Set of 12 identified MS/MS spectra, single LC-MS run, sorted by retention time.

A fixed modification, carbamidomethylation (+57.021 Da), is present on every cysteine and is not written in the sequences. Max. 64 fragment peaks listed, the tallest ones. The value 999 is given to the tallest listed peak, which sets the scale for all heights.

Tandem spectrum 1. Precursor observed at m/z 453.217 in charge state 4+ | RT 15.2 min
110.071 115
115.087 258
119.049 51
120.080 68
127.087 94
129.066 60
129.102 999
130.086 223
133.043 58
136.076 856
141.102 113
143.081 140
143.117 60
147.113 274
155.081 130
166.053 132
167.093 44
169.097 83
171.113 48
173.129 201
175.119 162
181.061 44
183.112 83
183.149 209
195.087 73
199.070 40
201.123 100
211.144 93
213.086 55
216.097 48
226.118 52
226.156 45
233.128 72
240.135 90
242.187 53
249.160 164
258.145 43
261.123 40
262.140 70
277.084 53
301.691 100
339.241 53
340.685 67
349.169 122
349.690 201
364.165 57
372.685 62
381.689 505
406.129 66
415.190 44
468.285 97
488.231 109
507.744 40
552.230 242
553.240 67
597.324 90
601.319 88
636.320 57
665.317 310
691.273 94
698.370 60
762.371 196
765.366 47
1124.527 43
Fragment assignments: 147.113 = y1, 262.140 = y2, 349.169 = y3, 636.320 = y6, 765.366 = y7, 1124.527 = y10, 129.102 = y1-18, 130.086 = y1-17, 249.160 = a2, 110.071 = imm(H), 133.043 = imm(C(cam)), 136.076 = imm(Y)
Sequence: YLSQGHCAKESSISDK (0.90)
Molecular formula: C75H120N22O28S | Explained intensity: 36% | Precursor neutral mass: 1808.839 Da

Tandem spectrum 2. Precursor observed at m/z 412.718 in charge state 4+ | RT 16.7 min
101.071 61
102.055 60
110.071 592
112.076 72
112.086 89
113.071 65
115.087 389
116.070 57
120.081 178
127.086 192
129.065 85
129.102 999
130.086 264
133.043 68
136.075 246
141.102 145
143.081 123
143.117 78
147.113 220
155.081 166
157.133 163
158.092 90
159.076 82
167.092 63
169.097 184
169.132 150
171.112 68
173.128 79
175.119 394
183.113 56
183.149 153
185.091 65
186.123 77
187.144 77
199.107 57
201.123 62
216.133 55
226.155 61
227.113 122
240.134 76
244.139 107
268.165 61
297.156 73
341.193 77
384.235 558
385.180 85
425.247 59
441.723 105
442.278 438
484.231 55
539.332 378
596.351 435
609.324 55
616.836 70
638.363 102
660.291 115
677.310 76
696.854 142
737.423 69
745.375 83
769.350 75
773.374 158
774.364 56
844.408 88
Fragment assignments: 175.119 = y1, 442.278 = y4, 539.332 = y5, 596.351 = y6, 616.836 = y12^2+, 696.854 = y13^2+, 143.081 = b2, 158.092 = y1-17, 425.247 = y4-17, 115.087 = a2, 268.165 = PAV internal, 101.071 = imm(Q), 110.071 = imm(H), 112.086 = imm(R-17), 133.043 = imm(C(cam))
Sequence: AALCARQSGHGPPAVR (0.90)
Molecular formula: C68H114N26O20S | Explained intensity: 35% | Precursor neutral mass: 1646.843 Da

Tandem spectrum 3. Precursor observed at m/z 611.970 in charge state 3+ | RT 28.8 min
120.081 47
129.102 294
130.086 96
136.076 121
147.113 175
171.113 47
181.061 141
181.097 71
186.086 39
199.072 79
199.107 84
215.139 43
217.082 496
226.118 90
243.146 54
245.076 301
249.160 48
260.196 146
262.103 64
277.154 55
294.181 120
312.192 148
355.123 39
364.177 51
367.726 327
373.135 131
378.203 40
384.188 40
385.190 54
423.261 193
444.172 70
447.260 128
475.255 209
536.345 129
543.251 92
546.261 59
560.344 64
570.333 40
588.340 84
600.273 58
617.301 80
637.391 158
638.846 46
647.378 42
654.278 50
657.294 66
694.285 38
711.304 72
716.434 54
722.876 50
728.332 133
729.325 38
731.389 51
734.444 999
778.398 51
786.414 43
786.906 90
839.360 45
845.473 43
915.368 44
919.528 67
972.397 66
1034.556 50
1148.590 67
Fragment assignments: 147.113 = y1, 260.196 = y2, 423.261 = y3, 536.345 = y4, 637.391 = y5, 734.444 = y6, 367.726 = y6^2+, 919.528 = y8, 1034.556 = y9, 1148.590 = y10, 638.846 = y11^2+, 731.389 = y13^2+, 245.076 = b2, 373.135 = b3, 444.172 = b4, 915.368 = b8, 972.397 = b9, 129.102 = y1-18, 130.086 = y1-17, 716.434 = y6-18, 845.473 = y7-17, 722.876 = y13-17^2+, 786.414 = y14-18^2+, 786.906 = y14-17^2+, 355.123 = b3-18, 217.082 = a2, 171.113 = PT-28 internal, 181.097 = PT-18 internal, 186.086 = AN internal, 199.107 = PT internal, 215.139 = TL internal, 226.118 = QP internal, 243.146 = NK internal, 249.160 = LY-28 internal, 277.154 = LY internal, 294.181 = PTL-18 internal, 312.192 = PTL internal, 378.203 = TLY internal, 384.188 = GQPT internal, 475.255 = PTLY internal, 588.340 = PTLYL internal, 136.076 = imm(Y)
Sequence: DEQANKNDGQPTLYLK (0.99)
Molecular formula: C78H124N22O29 | Explained intensity: 79% | Precursor neutral mass: 1832.888 Da

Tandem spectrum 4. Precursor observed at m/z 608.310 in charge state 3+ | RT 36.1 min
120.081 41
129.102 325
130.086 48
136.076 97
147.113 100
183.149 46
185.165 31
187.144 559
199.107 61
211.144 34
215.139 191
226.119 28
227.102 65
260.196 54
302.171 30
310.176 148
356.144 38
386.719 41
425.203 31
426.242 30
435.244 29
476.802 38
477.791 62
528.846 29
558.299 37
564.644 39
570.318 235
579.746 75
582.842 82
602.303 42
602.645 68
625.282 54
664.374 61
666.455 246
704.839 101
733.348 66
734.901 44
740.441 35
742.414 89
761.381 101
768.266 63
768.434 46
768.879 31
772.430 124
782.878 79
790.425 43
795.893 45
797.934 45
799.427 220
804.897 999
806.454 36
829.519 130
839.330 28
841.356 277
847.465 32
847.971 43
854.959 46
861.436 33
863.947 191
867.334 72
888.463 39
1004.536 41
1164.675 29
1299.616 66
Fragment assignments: 147.113 = y1, 310.176 = y2, 425.203 = y3, 625.282 = y5, 841.356 = y7, 704.839 = y12^2+, 761.381 = y13^2+, 804.897 = y14^2+, 861.436 = y15^2+, 215.139 = b2, 302.171 = b3, 772.430 = b7, 386.719 = b7^2+, 435.244 = b8^2+, 129.102 = y1-18, 130.086 = y1-17, 795.893 = y14-18^2+, 426.242 = b8-18^2+, 187.144 = a2, 602.303 = p-18^3+, 183.149 = PI-28 internal, 211.144 = PI internal, 136.076 = imm(Y)
Sequence: TLSLSRNPISEAEDYK (0.99)
Molecular formula: C78H127N21O29 | Explained intensity: 55% | Precursor neutral mass: 1821.908 Da

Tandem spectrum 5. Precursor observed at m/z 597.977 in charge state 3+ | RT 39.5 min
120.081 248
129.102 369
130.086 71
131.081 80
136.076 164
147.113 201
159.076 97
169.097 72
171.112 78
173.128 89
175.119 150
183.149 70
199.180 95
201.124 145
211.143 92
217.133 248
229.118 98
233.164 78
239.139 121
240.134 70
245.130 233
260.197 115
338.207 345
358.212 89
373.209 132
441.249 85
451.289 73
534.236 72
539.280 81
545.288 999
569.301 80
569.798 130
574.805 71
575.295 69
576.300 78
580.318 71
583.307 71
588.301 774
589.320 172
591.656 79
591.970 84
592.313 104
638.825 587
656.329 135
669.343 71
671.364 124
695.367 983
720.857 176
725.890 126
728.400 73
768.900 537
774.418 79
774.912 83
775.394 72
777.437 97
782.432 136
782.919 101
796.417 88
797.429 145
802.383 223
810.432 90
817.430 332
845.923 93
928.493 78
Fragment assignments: 175.119 = y1, 588.301 = y10^2+, 638.825 = y11^2+, 695.367 = y12^2+, 768.900 = y13^2+, 817.430 = y14^2+, 545.288 = y14^3+, 159.076 = b2, 131.081 = a2, 591.970 = p-18^3+, 358.212 = PFL internal, 120.081 = imm(F), 136.076 = imm(Y)
Sequence: SAPFLTPGPGRYFPER (0.90)
Molecular formula: C84H122N22O22 | Explained intensity: 46% | Precursor neutral mass: 1790.909 Da

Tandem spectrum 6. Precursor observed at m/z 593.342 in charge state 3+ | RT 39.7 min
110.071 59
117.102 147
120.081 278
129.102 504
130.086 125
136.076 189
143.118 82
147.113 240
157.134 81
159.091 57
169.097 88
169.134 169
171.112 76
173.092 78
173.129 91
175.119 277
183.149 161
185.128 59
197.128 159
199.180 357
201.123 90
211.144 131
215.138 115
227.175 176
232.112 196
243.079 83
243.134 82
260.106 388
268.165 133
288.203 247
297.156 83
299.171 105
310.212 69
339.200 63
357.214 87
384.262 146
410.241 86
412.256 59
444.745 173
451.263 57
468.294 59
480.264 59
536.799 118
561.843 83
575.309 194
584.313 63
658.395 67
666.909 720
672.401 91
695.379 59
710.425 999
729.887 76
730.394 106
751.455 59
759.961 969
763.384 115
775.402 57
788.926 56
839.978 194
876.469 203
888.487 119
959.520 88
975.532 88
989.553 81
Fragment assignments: 175.119 = y1, 468.294 = y4, 561.843 = y10^2+, 666.909 = y12^2+, 710.425 = y13^2+, 759.961 = y14^2+, 839.978 = y15^2+, 260.106 = b2, 451.263 = y4-17, 658.395 = y12-17^2+, 751.455 = y14-17^2+, 232.112 = a2, 268.165 = PLG internal, 299.171 = LGQ internal
Sequence: VCVSPLGQVTRIPPVR (0.90)
Molecular formula: C78H136N24O21S | Explained intensity: 41% | Precursor neutral mass: 1777.004 Da

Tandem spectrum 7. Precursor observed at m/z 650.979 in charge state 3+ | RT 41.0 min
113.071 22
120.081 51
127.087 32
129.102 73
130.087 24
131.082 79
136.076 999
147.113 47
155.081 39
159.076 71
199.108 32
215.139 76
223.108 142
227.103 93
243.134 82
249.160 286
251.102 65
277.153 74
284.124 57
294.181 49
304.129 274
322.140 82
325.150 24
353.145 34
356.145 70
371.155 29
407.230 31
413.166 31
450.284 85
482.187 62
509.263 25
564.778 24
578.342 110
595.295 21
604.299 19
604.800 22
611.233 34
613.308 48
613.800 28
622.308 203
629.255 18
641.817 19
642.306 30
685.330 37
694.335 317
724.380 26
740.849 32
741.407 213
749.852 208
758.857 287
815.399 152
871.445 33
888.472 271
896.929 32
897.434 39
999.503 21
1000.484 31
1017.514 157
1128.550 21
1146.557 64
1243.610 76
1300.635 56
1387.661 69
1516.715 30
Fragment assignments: 147.113 = y1, 294.181 = y2, 450.284 = y3, 578.342 = y4, 741.407 = y5, 888.472 = y6, 1017.514 = y7, 509.263 = y7^2+, 1146.557 = y8, 1243.610 = y9, 622.308 = y9^2+, 1300.635 = y10, 1387.661 = y11, 694.335 = y11^2+, 1516.715 = y12, 758.857 = y12^2+, 815.399 = y13^2+, 896.929 = y14^2+, 159.076 = b2, 322.140 = b3, 129.102 = y1-18, 130.087 = y1-17, 277.153 = y2-17, 724.380 = y5-17, 871.445 = y6-17, 999.503 = y7-18, 1000.484 = y7-17, 1128.550 = y8-18, 564.778 = y8-18^2+, 613.308 = y9-18^2+, 613.800 = y9-17^2+, 641.817 = y10-18^2+, 642.306 = y10-17^2+, 685.330 = y11-18^2+, 749.852 = y12-18^2+, 304.129 = b3-18, 131.082 = a2, 127.087 = GP-28 internal, 155.081 = GP internal, 199.108 = PE-28 internal, 215.139 = IE-28 internal, 223.108 = SY-28 internal, 227.103 = PE internal, 243.134 = IE internal, 251.102 = SY internal, 284.124 = GPE internal, 356.145 = PEE internal, 371.155 = ESGP internal, 413.166 = GPEE internal, 595.295 = FYQR internal, 120.081 = imm(F), 136.076 = imm(Y), 897.434 = y14^2+ isotope
Sequence: ASYIESGPEEFYQRFK (0.99)
Molecular formula: C90H127N21O28 | Explained intensity: 90% | Precursor neutral mass: 1949.915 Da

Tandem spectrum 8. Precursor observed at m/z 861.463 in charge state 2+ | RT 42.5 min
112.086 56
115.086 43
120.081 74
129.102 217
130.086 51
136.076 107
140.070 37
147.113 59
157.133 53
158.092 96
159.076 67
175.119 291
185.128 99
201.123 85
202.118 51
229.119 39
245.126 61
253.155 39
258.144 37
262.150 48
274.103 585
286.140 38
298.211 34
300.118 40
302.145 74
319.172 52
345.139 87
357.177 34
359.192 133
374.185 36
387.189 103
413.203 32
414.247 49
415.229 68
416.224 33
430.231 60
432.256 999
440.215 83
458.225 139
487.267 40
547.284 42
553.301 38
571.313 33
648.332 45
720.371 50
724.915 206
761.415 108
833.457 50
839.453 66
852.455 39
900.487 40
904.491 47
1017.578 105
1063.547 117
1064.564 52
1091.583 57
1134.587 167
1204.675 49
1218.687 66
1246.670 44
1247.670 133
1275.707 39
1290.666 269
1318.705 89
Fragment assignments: 175.119 = y1, 262.150 = y2, 319.172 = y3, 432.256 = y4, 547.284 = y5, 648.332 = y6, 761.415 = y7, 724.915 = y13^2+, 159.076 = b2, 274.103 = b3, 387.189 = b4, 458.225 = b5, 571.313 = b6, 1290.666 = b12, 158.092 = y1-17, 245.126 = y2-17, 302.145 = y3-17, 414.247 = y4-18, 415.229 = y4-17, 900.487 = y8-17, 1063.547 = y9-17, 1134.587 = y10-17, 1247.670 = y11-17, 1318.705 = y12-17, 440.215 = b5-18, 553.301 = b6-18, 359.192 = a4, 430.231 = a5, 852.455 = p-18^2+, 157.133 = IA-28 internal, 185.128 = IA internal, 201.123 = DI-28 internal, 229.119 = DI internal, 258.144 = LGS internal, 286.140 = GDI internal, 298.211 = IAL internal, 357.177 = GDIA internal, 112.086 = imm(R-17), 136.076 = imm(Y)
Sequence: TGDIALAYRLTDLGSR (0.99)
Molecular formula: C74H124N22O25 | Explained intensity: 77% | Precursor neutral mass: 1720.911 Da

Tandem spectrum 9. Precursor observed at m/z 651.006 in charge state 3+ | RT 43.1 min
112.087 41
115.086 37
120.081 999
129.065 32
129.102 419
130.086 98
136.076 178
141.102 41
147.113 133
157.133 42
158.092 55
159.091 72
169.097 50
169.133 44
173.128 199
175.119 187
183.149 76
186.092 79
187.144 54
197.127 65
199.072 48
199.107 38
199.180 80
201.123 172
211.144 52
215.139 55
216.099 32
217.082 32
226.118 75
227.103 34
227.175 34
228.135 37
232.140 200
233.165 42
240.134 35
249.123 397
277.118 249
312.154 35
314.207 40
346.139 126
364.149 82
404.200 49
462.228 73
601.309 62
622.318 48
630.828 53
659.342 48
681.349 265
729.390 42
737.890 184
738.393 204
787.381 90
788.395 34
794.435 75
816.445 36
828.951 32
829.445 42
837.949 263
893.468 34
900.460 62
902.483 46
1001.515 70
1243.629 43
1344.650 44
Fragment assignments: 175.119 = y1, 232.140 = y2, 462.228 = y4, 630.828 = y10^2+, 681.349 = y11^2+, 737.890 = y12^2+, 794.435 = y13^2+, 837.949 = y14^2+, 277.118 = b2, 364.149 = b3, 158.092 = y1-17, 601.309 = y5-17, 787.381 = y6-17, 900.460 = y7-17, 1001.515 = y8-17, 622.318 = y10-17^2+, 828.951 = y14-18^2+, 893.468 = y15-18^2+, 346.139 = b3-18, 249.123 = a2, 173.128 = SL-28 internal, 187.144 = LT-28 internal, 197.127 = LT-18 internal, 199.072 = ES-18 internal, 199.180 = LL-28 internal, 201.123 = SL internal, 215.139 = LT internal, 216.099 = TN internal, 217.082 = ES internal, 227.175 = LL internal, 314.207 = SLL internal, 112.087 = imm(R-17), 120.081 = imm(F), 159.091 = imm(W), 738.393 = y12^2+ isotope
Sequence: FESLLTNQTLWRTEGR (0.99)
Molecular formula: C86H135N25O27 | Explained intensity: 71% | Precursor neutral mass: 1949.996 Da

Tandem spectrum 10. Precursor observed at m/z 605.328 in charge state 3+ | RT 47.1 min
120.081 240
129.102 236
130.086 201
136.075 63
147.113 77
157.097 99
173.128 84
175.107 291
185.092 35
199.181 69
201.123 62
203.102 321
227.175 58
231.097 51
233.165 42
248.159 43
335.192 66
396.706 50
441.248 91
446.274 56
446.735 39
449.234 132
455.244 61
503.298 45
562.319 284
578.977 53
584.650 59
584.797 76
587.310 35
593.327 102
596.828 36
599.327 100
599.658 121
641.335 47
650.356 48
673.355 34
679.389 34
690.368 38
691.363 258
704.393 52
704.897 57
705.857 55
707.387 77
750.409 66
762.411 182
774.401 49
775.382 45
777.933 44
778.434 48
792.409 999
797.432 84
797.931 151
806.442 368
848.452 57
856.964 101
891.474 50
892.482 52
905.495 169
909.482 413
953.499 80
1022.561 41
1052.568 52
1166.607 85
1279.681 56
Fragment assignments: 147.113 = y1, 248.159 = y2, 335.192 = y3, 449.234 = y4, 562.319 = y5, 691.363 = y6, 792.409 = y7, 396.706 = y7^2+, 905.495 = y8, 1052.568 = y9, 1166.607 = y10, 1279.681 = y11, 704.393 = y12^2+, 777.933 = y13^2+, 806.442 = y14^2+, 856.964 = y15^2+, 203.102 = b2, 762.411 = b7, 909.482 = b8, 455.244 = b8^2+, 1022.561 = b9, 129.102 = y1-18, 130.086 = y1-17, 673.355 = y6-18, 774.401 = y7-18, 775.382 = y7-17, 797.432 = y14-18^2+, 797.931 = y14-17^2+, 848.452 = y15-17^2+, 185.092 = b2-18, 891.474 = b8-18, 446.735 = b8-17^2+, 175.107 = a2, 599.327 = p-18^3+, 599.658 = p-17^3+, 231.097 = TE internal, 446.274 = GFKI internal, 503.298 = FKIN internal, 120.081 = imm(F), 704.897 = y12^2+ isotope, 778.434 = y13^2+ isotope, 892.482 = b8-18 isotope
Sequence: TTGFKINFLTELNSTK (0.99)
Molecular formula: C82H132N20O26 | Explained intensity: 81% | Precursor neutral mass: 1812.962 Da

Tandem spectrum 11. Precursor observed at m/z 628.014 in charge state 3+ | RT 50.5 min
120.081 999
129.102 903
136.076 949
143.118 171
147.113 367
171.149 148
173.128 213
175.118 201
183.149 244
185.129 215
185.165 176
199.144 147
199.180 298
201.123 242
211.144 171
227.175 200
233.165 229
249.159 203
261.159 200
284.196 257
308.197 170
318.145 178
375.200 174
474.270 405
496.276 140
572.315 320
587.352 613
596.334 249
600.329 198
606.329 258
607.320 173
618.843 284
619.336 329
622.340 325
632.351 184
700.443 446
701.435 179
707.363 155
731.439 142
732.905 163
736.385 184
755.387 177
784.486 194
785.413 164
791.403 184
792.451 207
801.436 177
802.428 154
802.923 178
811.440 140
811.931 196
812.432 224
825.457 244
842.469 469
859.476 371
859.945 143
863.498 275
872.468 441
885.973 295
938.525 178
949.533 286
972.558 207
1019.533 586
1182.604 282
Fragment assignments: 147.113 = y1, 261.159 = y2, 375.200 = y3, 474.270 = y4, 587.352 = y5, 700.443 = y6, 863.498 = y7, 801.436 = b7, 872.468 = b8, 1019.533 = b9, 1182.604 = b10, 811.440 = b14^2+, 129.102 = y1-18, 802.428 = b14-18^2+, 802.923 = b14-17^2+, 859.945 = b15-17^2+, 622.340 = p-17^3+, 120.081 = imm(F), 136.076 = imm(Y)
Sequence: MVLRATEAFYLLVNNK (0.99)
Molecular formula: C86H140N22O23S | Explained intensity: 44% | Precursor neutral mass: 1881.020 Da

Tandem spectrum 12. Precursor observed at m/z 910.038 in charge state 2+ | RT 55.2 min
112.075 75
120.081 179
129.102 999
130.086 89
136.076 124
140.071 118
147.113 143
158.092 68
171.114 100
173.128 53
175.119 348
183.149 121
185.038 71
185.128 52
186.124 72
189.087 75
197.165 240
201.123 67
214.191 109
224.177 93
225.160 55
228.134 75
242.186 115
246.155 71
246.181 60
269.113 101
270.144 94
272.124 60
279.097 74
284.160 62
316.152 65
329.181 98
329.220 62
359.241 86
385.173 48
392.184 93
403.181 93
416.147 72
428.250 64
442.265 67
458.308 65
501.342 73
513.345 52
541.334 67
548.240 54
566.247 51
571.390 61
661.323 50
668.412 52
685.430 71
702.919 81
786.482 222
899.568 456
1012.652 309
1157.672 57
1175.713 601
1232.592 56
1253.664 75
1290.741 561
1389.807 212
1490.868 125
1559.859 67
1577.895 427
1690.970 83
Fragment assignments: 175.119 = y1, 246.155 = y2, 359.241 = y3, 458.308 = y4, 571.390 = y5, 685.430 = y6, 786.482 = y7, 899.568 = y8, 1012.652 = y9, 1175.713 = y10, 1290.741 = y11, 1389.807 = y12, 1490.868 = y13, 1577.895 = y14, 1690.970 = y15, 242.186 = b2, 329.220 = b3, 158.092 = y1-17, 668.412 = y6-17, 224.177 = b2-18, 225.160 = b2-17, 214.191 = a2, 173.128 = IS-28 internal, 185.128 = IA internal, 189.087 = ST internal, 201.123 = IS internal, 228.134 = NL internal, 279.097 = DY internal, 316.152 = TVD internal, 329.181 = LTN internal, 392.184 = DYI internal, 403.181 = STVD internal, 428.250 = TNLV internal, 442.265 = ILTN internal, 136.076 = imm(Y)
Sequence: KISTVDYILTNLVIAR (0.99)
Molecular formula: C83H143N21O24 | Explained intensity: 61% | Precursor neutral mass: 1818.061 Da

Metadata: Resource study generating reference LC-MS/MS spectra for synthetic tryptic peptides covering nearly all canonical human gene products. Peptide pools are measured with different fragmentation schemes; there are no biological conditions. Experimental condition: run type: standard. Fragmented using HCD. Material: synthetic peptides.